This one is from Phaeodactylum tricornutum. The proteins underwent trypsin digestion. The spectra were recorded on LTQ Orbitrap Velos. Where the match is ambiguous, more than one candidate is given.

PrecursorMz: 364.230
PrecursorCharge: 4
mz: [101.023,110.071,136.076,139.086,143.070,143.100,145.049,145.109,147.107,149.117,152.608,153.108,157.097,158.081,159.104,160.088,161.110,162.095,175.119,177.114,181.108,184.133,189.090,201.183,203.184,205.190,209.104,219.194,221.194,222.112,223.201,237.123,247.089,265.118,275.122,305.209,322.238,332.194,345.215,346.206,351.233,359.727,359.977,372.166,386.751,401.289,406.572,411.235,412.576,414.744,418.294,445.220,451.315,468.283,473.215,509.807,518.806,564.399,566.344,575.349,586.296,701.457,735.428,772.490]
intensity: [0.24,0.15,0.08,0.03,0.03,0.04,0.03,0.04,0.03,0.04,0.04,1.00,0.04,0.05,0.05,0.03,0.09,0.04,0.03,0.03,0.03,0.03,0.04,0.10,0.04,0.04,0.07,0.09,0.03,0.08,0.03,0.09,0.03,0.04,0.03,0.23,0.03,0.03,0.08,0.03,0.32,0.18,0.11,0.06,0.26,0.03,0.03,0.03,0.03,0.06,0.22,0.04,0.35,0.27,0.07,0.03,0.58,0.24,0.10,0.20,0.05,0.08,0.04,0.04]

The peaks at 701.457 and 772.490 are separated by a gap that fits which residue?
It works out to 71.033, which fits alanine (A) (residue mass 71.037).

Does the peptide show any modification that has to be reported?
Yes - an iTRAQ 8-plex tag on the N-terminus and an iTRAQ 8-plex tag on K7.

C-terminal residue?
K = lysine.

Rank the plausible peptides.
[iTRAQ8plex]-LTYAHIK[iTRAQ8plex] (prob. 99%)

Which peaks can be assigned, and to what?
110.071 = imm H, 136.076 = imm Y, 181.108 = internal-AH-28, 209.104 = internal-AH, 237.123 = internal-TY-28, 265.118 = internal-TY, 305.209 = tag ion, 346.206 = y(6)^3, 351.233 = y(3)^2, 359.727 = p-18^4, 359.977 = p-18^4 13C, 372.166 = internal-YAH, 386.751 = y(4)^2, 418.294 = b(1), 451.315 = y(1), 468.283 = y(5)^2, 473.215 = internal-TYAH, 518.806 = y(6)^2, 564.399 = y(2), 701.457 = y(3), 735.428 = b(4)-18, 772.490 = y(4)

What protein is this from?
H(+)-transporting two-sector ATPase (PTTT1_LOCUS9686, A0A8J9X105), residues 456 to 462.